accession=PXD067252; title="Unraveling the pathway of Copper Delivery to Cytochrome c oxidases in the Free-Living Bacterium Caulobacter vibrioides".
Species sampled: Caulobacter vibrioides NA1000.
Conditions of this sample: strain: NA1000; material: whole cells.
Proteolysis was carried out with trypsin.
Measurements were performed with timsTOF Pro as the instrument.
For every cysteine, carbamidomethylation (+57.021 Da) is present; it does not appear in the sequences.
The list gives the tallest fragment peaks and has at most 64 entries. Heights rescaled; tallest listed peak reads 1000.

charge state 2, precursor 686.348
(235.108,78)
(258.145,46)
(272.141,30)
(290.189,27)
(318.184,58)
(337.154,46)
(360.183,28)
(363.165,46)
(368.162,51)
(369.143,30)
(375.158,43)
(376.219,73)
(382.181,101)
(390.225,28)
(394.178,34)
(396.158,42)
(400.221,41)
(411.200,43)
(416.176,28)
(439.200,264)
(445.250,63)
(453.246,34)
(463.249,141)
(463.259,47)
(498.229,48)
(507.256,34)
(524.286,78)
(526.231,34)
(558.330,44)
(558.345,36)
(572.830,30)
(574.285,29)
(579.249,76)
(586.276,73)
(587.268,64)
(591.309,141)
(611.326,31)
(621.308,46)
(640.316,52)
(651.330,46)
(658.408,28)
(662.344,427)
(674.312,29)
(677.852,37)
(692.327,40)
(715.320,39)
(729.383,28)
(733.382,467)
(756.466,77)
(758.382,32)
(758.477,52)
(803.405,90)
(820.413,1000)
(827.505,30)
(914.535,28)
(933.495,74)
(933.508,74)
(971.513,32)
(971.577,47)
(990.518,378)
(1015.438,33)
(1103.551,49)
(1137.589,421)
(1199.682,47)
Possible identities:
  AYFGISAAQSAASK, 0.99
Mods: none; Formula: C61H94N16O20; Explained intensity: 66%; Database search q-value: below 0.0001; Protein: Putative outer membrane protein CC_0351 (CC_0351, Q9AB80); Location: 177-190; Protein's organism: Caulobacter vibrioides
Annotated peaks:
235.108	b2
258.145	GIS internal
318.184	FGI internal
368.162	YFG internal
376.219	y4
382.181	b3
411.200	a4
439.200	b4
463.249	y5
574.285	y6-NH3
591.309	y6
621.308	b6-H2O
662.344	y7
692.327	b7-H2O
733.382	y8
820.413	y9
933.495	y10
990.518	y11
1137.589	y12
Probably co-isolated: GDVEGSAVVLAAGAR/2 at m/z 686.36, with y5 445.250, b8 715.320, y8 756.466, y9 827.505, y10 914.535